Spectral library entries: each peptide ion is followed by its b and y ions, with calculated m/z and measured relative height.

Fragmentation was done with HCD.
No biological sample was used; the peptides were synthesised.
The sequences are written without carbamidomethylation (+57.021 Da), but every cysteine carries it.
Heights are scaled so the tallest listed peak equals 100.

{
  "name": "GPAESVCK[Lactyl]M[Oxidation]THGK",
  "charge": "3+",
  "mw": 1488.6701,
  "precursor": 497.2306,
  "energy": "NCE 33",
  "masses": [155.081, 204.134, 226.119, 442.241],
  "heights": [100, 70, 37, 26],
  "annotation": ["b2", "y2", "b3", "y4"]
}

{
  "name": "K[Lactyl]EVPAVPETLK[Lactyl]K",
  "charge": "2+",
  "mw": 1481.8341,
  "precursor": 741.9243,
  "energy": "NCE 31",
  "masses": [1054.614, 330.166, 429.234, 787.456, 147.113, 347.229, 1153.683, 957.562, 597.324, 526.287, 561.361, 394.232, 577.345, 512.271, 460.313, 886.524, 641.866, 527.811],
  "heights": [100, 85, 79, 55, 36, 15, 13, 13, 12, 8, 6, 4, 4, 4, 3, 3, 2, 1],
  "annotation": ["y9", "b2", "b3", "y6", "y1", "y2", "y10", "y8", "b5", "b4", "y4", "y6²⁺", "y10²⁺", "b9²⁺", "y3", "y7", "y11²⁺", "y9²⁺"]
}

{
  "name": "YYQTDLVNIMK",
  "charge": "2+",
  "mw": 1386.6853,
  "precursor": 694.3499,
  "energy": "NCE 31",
  "masses": [147.113, 505.280, 933.507, 278.153, 1061.566, 717.433, 455.193, 391.237, 832.460, 327.134, 604.349, 671.267, 531.287],
  "heights": [100, 28, 25, 22, 18, 9, 8, 8, 7, 6, 4, 1, 1],
  "annotation": ["y1", "y4", "y8", "y2", "y9", "y6", "b3", "y3", "y7", "b2", "y5", "b5", "y9²⁺"]
}

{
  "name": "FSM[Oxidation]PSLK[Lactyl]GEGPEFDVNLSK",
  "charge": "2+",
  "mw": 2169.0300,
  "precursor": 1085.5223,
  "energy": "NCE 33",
  "masses": [1291.616, 234.145, 1105.552, 461.272, 147.113, 382.143, 560.340, 675.367, 1491.733, 1048.531, 822.436, 347.229],
  "heights": [100, 92, 86, 78, 64, 58, 58, 53, 41, 38, 36, 33],
  "annotation": ["y12", "y2", "y10", "y4", "y1", "b3", "y5", "y6", "y13", "y9", "y7", "y3"]
}

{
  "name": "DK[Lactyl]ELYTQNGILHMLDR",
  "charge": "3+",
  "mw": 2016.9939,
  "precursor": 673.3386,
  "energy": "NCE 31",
  "masses": [316.150, 445.193, 671.329, 784.413, 175.119, 649.338, 1068.562, 534.270, 730.869, 787.411, 954.519, 336.168, 1196.620, 558.277, 290.146, 403.230, 851.933, 534.785, 598.814, 897.497, 1297.668, 392.710, 361.174, 1460.731, 449.252, 561.259, 721.340, 477.763, 822.388, 922.448, 1234.595],
  "heights": [100, 81, 63, 61, 60, 45, 41, 35, 35, 32, 31, 21, 17, 16, 14, 14, 11, 10, 10, 8, 6, 5, 4, 4, 4, 4, 3, 2, 2, 1, 1],
  "annotation": ["b2", "b3", "y5", "y6", "y1", "y11²⁺", "y9", "y4", "y12²⁺", "y13²⁺", "y8", "y5²⁺", "y10", "b4", "y2", "y3", "y14²⁺", "y9²⁺", "y10²⁺", "y7", "y11", "y6²⁺", "b5²⁺", "y12", "y7²⁺", "b9²⁺", "b5", "y8²⁺", "b6", "b15²⁺", "b10"]
}

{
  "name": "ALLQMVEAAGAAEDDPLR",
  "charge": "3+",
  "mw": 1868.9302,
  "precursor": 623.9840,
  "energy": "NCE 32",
  "masses": [385.256, 815.389, 615.310, 185.128, 175.119, 744.352, 557.312, 943.448, 1014.485, 856.460, 500.283, 288.203, 886.427, 785.423, 1214.565, 984.518, 927.497, 426.271, 1085.522, 656.380, 372.680],
  "heights": [100, 82, 58, 57, 33, 26, 21, 21, 18, 18, 17, 16, 12, 9, 7, 7, 6, 2, 2, 1, 1],
  "annotation": ["y3", "y7", "y5", "b2", "y1", "y6", "b5", "y9", "y10", "b8", "y4", "y2", "y8", "b7", "y12", "b10", "b9", "b4", "y11", "b6", "y6²⁺"]
}

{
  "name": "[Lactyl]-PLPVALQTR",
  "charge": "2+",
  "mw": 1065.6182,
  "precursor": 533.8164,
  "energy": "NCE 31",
  "masses": [784.468, 170.081, 588.346, 392.737, 687.415, 517.309, 283.165, 175.119, 897.552, 404.225, 276.167, 380.218, 344.211, 479.286, 550.324, 892.514, 449.279, 294.677, 663.408],
  "heights": [100, 98, 68, 57, 25, 16, 10, 9, 9, 9, 8, 3, 2, 2, 2, 1, 1, 1, 1],
  "annotation": ["y7", "b1", "y5", "y7²⁺", "y6", "y4", "b2", "y1", "y8", "y3", "y2", "b3", "y6²⁺", "b4", "b5", "b8", "y8²⁺", "y5²⁺", "b6"]
}